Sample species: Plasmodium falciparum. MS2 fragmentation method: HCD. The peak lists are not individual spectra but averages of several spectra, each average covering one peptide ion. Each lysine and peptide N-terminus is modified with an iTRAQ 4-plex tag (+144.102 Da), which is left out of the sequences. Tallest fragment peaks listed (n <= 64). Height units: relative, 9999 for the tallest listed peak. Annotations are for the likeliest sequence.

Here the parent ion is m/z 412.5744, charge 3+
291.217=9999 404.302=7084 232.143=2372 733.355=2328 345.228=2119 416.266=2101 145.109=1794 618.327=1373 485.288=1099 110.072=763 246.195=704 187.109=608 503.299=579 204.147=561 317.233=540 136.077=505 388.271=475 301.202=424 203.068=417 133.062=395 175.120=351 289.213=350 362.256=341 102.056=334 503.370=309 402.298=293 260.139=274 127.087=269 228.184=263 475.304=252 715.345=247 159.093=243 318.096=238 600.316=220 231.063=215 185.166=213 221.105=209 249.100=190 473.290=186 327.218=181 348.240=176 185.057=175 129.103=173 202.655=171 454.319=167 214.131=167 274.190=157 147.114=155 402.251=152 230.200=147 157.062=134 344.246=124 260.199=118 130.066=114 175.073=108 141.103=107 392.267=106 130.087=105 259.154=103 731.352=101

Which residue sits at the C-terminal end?
K, lysine.

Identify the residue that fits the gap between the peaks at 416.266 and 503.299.
The interval measures 87.033 and matches serine (S), residue mass 87.032.

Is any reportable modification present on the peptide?
No reportable modification.

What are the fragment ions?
{"291.217": "y1", "404.302": "y2", "202.655": "y2 2+", "503.370": "y3", "232.143": "b1", "345.228": "b2", "416.266": "b3", "503.299": "b4", "618.327": "b5", "733.355": "b6", "274.190": "y1-NH3", "327.218": "b2-H2O", "485.288": "b4-H2O", "600.316": "b5-H2O", "715.345": "b6-H2O", "204.147": "a1", "317.233": "a2", "388.271": "a3", "475.304": "a4", "175.073": "SD-CO internal", "185.057": "SD-H2O internal", "203.068": "SD internal", "231.063": "DD internal", "318.096": "SDD internal", "145.109": "cleaved tag"}

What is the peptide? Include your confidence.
{"SLASDDVLK": "99%"}

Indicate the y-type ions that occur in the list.
y1, y2 and y3.

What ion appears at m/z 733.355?
m/z: 733.355 | Ion: b6 | Description: the first 6 residues (SLASDD), charge 1+